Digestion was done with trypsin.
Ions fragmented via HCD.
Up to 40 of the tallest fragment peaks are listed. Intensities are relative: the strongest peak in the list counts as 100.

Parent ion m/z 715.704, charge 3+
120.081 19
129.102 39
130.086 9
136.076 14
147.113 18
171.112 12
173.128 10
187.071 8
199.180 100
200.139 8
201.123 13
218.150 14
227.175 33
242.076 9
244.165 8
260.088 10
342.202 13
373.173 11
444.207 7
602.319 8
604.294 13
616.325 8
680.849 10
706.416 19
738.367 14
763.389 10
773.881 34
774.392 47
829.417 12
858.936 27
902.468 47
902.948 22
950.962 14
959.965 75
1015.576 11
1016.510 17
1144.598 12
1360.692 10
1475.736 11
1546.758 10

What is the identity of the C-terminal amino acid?
K = lysine.

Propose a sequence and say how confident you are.
LLDSGLADTDEIKGIEQEAK (confidence 99%)

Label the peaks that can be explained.
199.180  a2
959.965  y18²⁺
774.392  y7
129.102  y1-H2O
773.881  y14²⁺
227.175  b2
858.936  y16²⁺
147.113  y1
1016.510  y19²⁺
218.150  y2
950.962  y18-H2O²⁺
738.367  y13²⁺
201.123  y2-NH3
342.202  b3
604.294  y5
171.112  GL internal
1475.736  y13
1015.576  y9
373.173  LDSG internal
260.088  DSG internal
1360.692  y12
680.849  y12²⁺
1546.758  y14
242.076  DSG-H2O internal
130.086  y1-NH3
200.139  y2-H2O
187.071  AD internal

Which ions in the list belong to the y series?
y1, y2, y5, y7, y9, y12, y13, y14, y16, y18 and y19.

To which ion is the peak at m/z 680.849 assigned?
Assignment for m/z 680.849: y12²⁺, i.e. the last 12 residues (TDEIKGIEQEAK), charge 2+.

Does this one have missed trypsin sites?
The peptide has 1, after K13.